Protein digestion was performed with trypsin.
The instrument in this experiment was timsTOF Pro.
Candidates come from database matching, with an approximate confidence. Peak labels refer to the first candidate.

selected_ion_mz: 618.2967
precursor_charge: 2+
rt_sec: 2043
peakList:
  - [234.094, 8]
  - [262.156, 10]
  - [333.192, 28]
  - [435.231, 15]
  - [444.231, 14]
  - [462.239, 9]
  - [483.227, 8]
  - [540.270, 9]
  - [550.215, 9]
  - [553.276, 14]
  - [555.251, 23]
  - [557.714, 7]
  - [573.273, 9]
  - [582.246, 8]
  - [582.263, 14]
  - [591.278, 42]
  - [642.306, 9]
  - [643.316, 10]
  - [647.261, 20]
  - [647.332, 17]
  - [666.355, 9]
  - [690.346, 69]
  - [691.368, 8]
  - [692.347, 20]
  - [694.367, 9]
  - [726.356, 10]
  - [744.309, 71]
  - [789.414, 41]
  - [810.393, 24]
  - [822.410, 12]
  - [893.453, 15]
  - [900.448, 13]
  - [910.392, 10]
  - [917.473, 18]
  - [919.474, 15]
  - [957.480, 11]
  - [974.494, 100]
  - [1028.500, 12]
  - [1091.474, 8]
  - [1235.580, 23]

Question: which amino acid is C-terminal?
Lysine [K].

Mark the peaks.
333.192: y2 +WK, 462.239: y3 +E, 591.278: y4 +E, 690.346: y5 +V, 789.414: y6 +V, 917.473: y7 +Q, 974.494: y8 +G, 900.448: y7-NH3, 1235.580: precursor

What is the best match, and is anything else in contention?
SC(pam)GQVVEEWK
Match confidence: secure